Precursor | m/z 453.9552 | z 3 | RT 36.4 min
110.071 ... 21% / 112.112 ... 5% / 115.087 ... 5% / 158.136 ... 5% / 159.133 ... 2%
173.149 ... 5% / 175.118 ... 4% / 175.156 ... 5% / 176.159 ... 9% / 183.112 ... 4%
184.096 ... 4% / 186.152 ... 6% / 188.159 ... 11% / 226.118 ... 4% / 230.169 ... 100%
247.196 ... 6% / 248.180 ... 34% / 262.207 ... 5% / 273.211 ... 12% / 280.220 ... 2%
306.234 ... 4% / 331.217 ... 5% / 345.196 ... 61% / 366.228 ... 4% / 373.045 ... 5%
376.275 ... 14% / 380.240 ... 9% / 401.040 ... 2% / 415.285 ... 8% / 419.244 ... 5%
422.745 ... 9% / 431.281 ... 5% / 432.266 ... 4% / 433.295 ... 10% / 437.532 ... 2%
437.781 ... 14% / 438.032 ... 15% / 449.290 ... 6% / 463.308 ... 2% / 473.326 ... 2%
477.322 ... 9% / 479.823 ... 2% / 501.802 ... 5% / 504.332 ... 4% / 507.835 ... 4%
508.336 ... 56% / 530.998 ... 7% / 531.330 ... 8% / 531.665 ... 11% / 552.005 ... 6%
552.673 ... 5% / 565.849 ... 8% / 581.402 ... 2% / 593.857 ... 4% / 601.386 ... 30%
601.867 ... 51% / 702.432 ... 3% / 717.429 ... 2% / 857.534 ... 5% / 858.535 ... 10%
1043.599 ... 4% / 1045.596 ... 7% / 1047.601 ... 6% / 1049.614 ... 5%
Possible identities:
* (tmt)-N(deam)GK(tmt)PAGK(tmt): almost certain, 99%
Cleavages seen: 6 of 6 | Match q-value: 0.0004 | Taxon: Mus musculus | Neutral mass: 1358.844 Da | Residues whose order the peaks leave open: none
Explained peaks: {"230.169": "intact tag", "345.196": "b1", "508.336": "y6++", "601.386": "y4", "376.275": "y1", "433.295": "y2", "380.240": "b3++", "415.285": "y2-H2O", "226.118": "internal PAG", "504.332": "y3", "479.823": "y5++"}

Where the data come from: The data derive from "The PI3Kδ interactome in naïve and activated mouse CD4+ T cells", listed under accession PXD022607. The sample was prepared from Mus musculus. Sample conditions: material: CD4+ T cell blasts; extract: streptavidin affinity purification; mixed: p110δ-AviTag vs control pull-down, unstimulated vs TCR-stimulated. Proteins were digested with trypsin. Setup: Q Exactive Plus, HCD.